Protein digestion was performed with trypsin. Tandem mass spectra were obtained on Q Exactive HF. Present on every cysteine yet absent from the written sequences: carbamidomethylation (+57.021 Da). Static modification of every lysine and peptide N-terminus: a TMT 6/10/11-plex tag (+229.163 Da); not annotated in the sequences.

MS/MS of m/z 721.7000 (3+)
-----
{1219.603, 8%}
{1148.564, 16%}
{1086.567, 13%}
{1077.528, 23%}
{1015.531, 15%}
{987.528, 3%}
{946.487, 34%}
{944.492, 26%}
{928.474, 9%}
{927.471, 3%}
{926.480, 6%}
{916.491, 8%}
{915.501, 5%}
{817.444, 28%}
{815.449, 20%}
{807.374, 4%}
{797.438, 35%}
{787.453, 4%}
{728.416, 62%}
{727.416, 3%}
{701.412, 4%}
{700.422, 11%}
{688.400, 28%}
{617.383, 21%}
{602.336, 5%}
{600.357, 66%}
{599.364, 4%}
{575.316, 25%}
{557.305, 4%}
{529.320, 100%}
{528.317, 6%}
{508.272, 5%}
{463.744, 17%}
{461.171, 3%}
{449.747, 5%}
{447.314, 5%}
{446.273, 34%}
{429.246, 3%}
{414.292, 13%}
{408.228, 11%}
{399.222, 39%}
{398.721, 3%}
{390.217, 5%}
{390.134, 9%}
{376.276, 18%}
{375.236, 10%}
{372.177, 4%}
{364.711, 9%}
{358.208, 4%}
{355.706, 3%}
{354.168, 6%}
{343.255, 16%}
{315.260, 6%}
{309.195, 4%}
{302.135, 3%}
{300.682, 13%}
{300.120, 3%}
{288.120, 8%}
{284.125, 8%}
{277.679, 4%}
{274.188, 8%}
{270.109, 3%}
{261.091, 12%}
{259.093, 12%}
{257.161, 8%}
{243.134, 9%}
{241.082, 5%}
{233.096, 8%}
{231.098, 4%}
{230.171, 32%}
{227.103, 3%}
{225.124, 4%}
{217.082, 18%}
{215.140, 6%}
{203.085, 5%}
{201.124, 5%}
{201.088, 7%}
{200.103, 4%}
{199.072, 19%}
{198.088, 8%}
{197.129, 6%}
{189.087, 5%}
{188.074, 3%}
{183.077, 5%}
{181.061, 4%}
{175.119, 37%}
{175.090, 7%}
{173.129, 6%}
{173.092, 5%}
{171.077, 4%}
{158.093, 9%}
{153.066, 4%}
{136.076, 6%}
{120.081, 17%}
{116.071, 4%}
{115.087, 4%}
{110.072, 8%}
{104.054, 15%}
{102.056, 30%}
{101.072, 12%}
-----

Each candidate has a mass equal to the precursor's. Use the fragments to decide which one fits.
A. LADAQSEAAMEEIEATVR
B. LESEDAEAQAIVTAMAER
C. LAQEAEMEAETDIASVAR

Select A (LADAQSEAAMEEIEATVR). Matched ions (b and y): 20 for A, 2 for B and 3 for C.

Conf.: 99%
Marked peaks: 101.072 [immonium Q]; 102.056 [immonium E]; 104.054 [immonium M]; 158.093 [y1-NH3]; 173.092 [int. AT]; 173.129 [int. TV-CO]; 175.090 [int. AM-CO]; 175.119 [y1]; 183.077 [int. EA-H2O]; 189.087 [int. SE-CO]; 199.072 [int. SE-H2O]; 200.103 [int. AQ]; 201.088 [int. EA]; 201.124 [int. TV]; 203.085 [int. AM]; 215.140 [int. EI-CO]; 217.082 [int. SE]; 225.124 [int. EI-H2O]; 230.171 [whole tag]; 231.098 [int. EE-CO]; 233.096 [int. ME-CO]; 241.082 [int. EE-H2O]; 243.134 [int. EI]; 257.161 [y2-NH3]; 259.093 [int. EE]; 261.091 [int. ME]; 270.109 [int. SEA-H2O]; 274.188 [y2]; 284.125 [int. EAT-H2O]; 288.120 [int. SEA]; 302.135 [int. EAT]; 315.260 [a1]; 343.255 [b1]; 354.168 [int. EEI-H2O]; 358.208 [y3-NH3]; 372.177 [int. EEI]; 375.236 [y3]; 390.134 [int. MEE]; 414.292 [b2]; 429.246 [y4-NH3]; 446.273 [y4]; 461.171 [int. AMEE]; 529.320 [b3]; 557.305 [y5-H2O]; 575.316 [y5]; 600.357 [b4]; 688.400 [y6]; 700.422 [a5]; 728.416 [b5]; 787.453 [a6]; 797.438 [b6-H2O]; 815.449 [b6]; 817.444 [y7]; 916.491 [a7]; 926.480 [b7-H2O]; 927.471 [b7-NH3]; 928.474 [y8-H2O]; 944.492 [b7]; 946.487 [y8]; 987.528 [a8]; 1015.531 [b8]; 1077.528 [y9]; 1086.567 [b9]; 1148.564 [y10]; 1219.603 [y11]